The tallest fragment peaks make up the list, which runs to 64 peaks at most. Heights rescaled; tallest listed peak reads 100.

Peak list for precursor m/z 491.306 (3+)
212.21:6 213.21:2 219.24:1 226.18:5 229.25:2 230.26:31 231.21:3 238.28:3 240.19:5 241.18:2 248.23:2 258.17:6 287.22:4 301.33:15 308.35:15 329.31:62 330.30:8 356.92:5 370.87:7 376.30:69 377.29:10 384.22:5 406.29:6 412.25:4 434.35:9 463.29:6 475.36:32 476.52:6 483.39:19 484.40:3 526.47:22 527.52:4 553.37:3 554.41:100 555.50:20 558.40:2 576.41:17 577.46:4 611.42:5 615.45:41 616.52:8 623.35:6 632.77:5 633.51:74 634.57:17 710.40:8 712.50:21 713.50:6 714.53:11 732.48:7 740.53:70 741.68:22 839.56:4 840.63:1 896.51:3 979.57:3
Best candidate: [TMT6plex]-VPGAWVGTVK[TMT6plex] (prob. 99%)
PTMs: a TMT 6/10/11-plex tag on the N-terminus and a TMT 6/10/11-plex tag on K10
Monoisotopic mass: 1470.8964 Da
Bond coverage: 8 of 9
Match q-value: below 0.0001
Protein: Cadherin-related family member 2 (Cdhr2, E9Q7P9)
Taxon: Mus musculus
Order not fixed by the main ion series: P2-G3
Ions assigned: y2^2 = 238.28, a1 = 301.33, b1 = 329.31, b5^2 = 370.87, y1 = 376.30, y1 iso1 = 377.29, y2 = 475.36, y2 iso1 = 476.52, b3 = 483.39, b3 iso1 = 484.40, a4 = 526.47, b4 = 554.41, b4 iso1 = 555.50, y3-18 = 558.40, y3 = 576.41, y3 iso1 = 577.46, y4-18 = 615.45, y4 = 633.51, y4 iso1 = 634.57, a5 = 712.50, y5-18 = 714.53, y5 = 732.48, b5 = 740.53, b5 iso1 = 741.68, b6 = 839.56, b6 iso1 = 840.63, b7 = 896.51, b8-18 = 979.57

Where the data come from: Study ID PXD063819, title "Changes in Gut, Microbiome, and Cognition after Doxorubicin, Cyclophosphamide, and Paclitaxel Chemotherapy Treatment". The analysed material came from Mus musculus. Proteins were proteolysed with trypsin. Acquired on Orbitrap Eclipse. MS2 resolution: low (0.5 m/z tolerance).